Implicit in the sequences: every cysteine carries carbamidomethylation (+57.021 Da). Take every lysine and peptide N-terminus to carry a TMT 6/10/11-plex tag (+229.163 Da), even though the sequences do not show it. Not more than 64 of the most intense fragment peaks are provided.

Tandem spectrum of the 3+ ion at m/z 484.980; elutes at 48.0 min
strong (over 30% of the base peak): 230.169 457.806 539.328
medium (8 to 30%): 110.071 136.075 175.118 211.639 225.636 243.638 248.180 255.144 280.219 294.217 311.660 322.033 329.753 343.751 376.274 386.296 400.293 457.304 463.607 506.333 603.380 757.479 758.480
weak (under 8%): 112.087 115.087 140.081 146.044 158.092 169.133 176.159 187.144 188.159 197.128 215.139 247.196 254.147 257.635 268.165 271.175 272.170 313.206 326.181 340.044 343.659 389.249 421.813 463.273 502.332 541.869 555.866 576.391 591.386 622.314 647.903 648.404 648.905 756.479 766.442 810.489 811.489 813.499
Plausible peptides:
1. KVIDPVAPR, probability 99%
Mods: only the fixed ones | Calculated mass: 1451.9230 Da | Intensity explained: 50% | Cleavages seen: 8 of 8 | Source protein: Bifunctional glutamate/proline--tRNA ligase (Eprs1, Q8CGC7) | Position in protein: 498-506 | Taxon: Mus musculus
Fragment ions: y1 175.118 | y2 272.170 | y5 539.328 | b1++ 294.217 | b2++ 343.751 | b3++ 400.293 | b4++ 457.806 | b5++ 506.333 | b6++ 555.866 | b7++ 591.386 | y1-NH3 158.092 | y2-NH3 255.144 | y3-NH3 326.181 | int PV-CO 169.133 | int PV 197.128 | int PVA 268.165 | imm(R-NH3) 112.087 | tag ion 230.169

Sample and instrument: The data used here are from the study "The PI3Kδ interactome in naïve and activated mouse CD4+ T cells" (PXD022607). Organism(s): Mus musculus. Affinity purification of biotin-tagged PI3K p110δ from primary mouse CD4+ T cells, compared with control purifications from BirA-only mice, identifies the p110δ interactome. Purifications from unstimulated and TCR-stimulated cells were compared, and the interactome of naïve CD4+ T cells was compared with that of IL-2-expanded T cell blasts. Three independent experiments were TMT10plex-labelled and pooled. Sample details: material: CD4+ T cell blasts; extract: streptavidin affinity purification; mixed: p110δ-AviTag vs control pull-down, unstimulated vs TCR-stimulated. Cleaved with trypsin. MS2 spectra: HCD, acquired on Q Exactive Plus.